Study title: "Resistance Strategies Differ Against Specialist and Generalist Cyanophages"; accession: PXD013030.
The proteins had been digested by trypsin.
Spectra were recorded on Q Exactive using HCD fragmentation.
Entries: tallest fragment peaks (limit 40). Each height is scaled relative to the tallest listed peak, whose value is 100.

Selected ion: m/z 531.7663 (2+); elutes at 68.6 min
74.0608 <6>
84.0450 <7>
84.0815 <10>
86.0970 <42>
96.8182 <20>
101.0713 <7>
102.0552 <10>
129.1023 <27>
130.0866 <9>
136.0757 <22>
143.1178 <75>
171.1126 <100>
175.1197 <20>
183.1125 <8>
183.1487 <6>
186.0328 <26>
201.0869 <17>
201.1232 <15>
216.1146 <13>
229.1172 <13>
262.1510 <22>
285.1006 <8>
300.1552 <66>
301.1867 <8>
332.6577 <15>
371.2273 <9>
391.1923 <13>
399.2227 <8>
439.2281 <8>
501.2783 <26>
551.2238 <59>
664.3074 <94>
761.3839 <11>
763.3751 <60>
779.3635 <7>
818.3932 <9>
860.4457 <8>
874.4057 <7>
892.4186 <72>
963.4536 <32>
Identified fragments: 175.1197 y1 +R, 262.1510 y2 +S, 391.1923 y3 +E, 551.2238 y4 +C(cam), 664.3074 y5 +L, 332.6577 y5(2+), 763.3751 y6 +V, 892.4186 y7 +Q(deam), 963.4536 y8 +A, 171.1126 b2 +VA, 300.1552 b3 +Q(deam), 399.2227 b4 +V, 874.4057 y7-H2O, 143.1178 a2, 371.2273 a4, 201.0869 int AQ(deam), 201.1232 int Q(deam)V-CO, 229.1172 int Q(deam)V, 84.0450 imm E-H2O, 86.0970 imm L/I, 102.0552 imm E
Proposed peptides:
* VAQ(deam)VLC(cam)ESR: 0.99
Mods: deamidation on Q3 and carbamidomethylation on C6
Formula: C43H75N13O16S
Monoisotopic mass: 1061.5175 Da
Matched intensity: 76%
Backbone bonds with an ion: 8 of 8
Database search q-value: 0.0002
Measured neutral mass: 1061.518 Da